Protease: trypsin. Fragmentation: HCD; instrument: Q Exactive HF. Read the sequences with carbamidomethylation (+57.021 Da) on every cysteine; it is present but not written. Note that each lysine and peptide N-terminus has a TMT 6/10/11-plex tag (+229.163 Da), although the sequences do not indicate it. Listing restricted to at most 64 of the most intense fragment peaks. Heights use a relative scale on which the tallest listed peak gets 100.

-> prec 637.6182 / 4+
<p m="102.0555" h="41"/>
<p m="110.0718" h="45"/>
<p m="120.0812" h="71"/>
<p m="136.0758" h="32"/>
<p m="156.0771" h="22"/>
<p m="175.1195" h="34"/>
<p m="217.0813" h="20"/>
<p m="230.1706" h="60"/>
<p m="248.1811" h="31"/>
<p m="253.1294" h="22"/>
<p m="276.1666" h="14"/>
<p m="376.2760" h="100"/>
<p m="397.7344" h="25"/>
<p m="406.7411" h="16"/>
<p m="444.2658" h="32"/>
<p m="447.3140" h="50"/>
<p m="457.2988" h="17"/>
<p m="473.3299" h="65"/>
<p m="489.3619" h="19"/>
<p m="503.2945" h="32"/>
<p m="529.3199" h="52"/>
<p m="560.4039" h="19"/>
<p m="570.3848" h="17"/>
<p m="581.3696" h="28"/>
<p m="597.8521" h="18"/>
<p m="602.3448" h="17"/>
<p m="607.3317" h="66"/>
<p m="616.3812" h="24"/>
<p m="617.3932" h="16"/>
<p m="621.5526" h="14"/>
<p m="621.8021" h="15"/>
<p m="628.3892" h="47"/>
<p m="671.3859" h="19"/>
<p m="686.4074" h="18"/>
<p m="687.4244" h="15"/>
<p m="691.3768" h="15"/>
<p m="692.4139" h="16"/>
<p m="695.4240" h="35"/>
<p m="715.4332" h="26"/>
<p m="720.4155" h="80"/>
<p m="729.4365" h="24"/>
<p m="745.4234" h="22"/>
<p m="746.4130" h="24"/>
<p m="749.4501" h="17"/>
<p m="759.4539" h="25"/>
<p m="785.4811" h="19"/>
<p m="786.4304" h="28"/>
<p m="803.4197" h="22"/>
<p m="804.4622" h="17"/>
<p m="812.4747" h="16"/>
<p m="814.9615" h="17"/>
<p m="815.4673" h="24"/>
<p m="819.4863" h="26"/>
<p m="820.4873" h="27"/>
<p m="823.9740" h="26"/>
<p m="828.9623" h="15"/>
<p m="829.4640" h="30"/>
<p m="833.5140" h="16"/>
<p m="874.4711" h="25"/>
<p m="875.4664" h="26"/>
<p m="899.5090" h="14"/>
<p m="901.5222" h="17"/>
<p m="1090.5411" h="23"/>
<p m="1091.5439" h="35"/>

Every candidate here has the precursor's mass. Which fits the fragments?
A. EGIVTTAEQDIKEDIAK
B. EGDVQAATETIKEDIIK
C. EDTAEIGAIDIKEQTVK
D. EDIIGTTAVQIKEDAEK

Answer: A

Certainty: 99%
Peaks accounted for:
102.0555	E immonium
230.1706	tag ion
376.2760	y1
447.3140	y2
529.3199	b3
560.4039	y3
581.3696	y6^2+
628.3892	b4
695.4240	y8^2+
729.4365	b5
759.4539	y9^2+
804.4622	y5
812.4747	b6-H2O
814.9615	y10-H2O^2+
815.4673	y10-NH3^2+
823.9740	y10^2+
901.5222	b7